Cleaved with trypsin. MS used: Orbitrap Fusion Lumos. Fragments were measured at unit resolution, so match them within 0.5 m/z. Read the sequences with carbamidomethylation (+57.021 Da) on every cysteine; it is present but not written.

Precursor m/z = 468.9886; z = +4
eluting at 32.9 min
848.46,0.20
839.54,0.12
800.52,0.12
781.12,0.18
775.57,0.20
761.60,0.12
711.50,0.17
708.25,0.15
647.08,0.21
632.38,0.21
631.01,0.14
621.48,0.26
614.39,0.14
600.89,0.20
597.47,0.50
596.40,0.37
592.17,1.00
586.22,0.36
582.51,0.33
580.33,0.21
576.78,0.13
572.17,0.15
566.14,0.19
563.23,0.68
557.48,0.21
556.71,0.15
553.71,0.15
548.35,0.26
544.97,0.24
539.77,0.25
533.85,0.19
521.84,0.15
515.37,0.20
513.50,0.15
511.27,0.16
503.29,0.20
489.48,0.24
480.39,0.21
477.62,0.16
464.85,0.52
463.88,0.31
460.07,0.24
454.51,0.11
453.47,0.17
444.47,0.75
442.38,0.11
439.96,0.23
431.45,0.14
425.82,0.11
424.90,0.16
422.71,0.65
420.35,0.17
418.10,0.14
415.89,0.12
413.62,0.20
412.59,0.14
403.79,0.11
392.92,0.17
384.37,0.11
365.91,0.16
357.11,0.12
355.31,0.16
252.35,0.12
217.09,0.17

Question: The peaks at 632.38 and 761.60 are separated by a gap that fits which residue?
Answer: With a residue mass of 129.04, glutamate (E) matches the gap of 129.22.

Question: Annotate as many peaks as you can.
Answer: 384.37 b7++ | 464.85 precursor-H2O++++ | 489.48 y8++ | 503.29 y4 | 513.50 b9++ | 553.71 y9++ | 556.71 b10++ | 563.23 y14+++ or b5-H2O | 592.17 y15+++ | 597.47 y10++ | 614.39 y5-H2O | 621.48 b11++ | 632.38 y5 | 647.08 y11++ | 761.60 y6 | 775.57 y13++ | 848.46 y7

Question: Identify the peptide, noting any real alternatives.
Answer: VSHEKVSEESEELRSK
Confidence: 99%
Not ruled out: none

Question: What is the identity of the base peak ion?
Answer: m/z: 592.17 | Ion: y15+++ | Description: the last 15 residues (SHEKVSEESEELRSK), charge 3+